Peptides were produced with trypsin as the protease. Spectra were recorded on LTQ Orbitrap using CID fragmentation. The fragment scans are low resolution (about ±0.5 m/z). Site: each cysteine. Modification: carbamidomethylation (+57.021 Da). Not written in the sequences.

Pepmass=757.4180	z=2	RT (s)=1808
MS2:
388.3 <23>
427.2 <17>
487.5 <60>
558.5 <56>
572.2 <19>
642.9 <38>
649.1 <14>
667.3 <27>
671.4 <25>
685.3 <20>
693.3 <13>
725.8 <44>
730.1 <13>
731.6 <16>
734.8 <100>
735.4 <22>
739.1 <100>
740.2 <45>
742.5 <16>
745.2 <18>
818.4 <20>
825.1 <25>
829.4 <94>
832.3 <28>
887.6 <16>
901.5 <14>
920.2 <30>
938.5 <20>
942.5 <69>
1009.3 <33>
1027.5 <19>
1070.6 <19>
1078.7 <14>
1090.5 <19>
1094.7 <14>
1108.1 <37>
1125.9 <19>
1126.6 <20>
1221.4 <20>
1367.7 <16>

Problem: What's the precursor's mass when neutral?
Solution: Neutral mass = 2 × (m/z − 1.00728) = 1512.821 Da.

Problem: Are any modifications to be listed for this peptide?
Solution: Negative.

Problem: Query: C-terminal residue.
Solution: The residue is lysine (K).

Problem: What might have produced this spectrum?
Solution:
  EANEQLGTIAVLQK | 0.99

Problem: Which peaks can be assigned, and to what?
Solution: {"y8": 829.4, "y9": 942.5, "y4": 487.5, "y5": 558.5, "b6-H2O": 667.3, "y6": 671.4, "y3": 388.3, "b11": 1126.6, "b6": 685.3, "b9-H2O": 938.5, "b10": 1027.5, "y10": 1070.6, "b5": 572.2, "b4-NH3": 427.2, "b7": 742.5, "b13": 1367.7}

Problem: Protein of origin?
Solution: Elongation factor, putative (Tb11.03.0940, Q387N2), residues 364 to 377.

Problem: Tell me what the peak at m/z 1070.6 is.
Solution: Identity of m/z 1070.6: y10 - the last 10 residues (QLGTIAVLQK), charge 1+.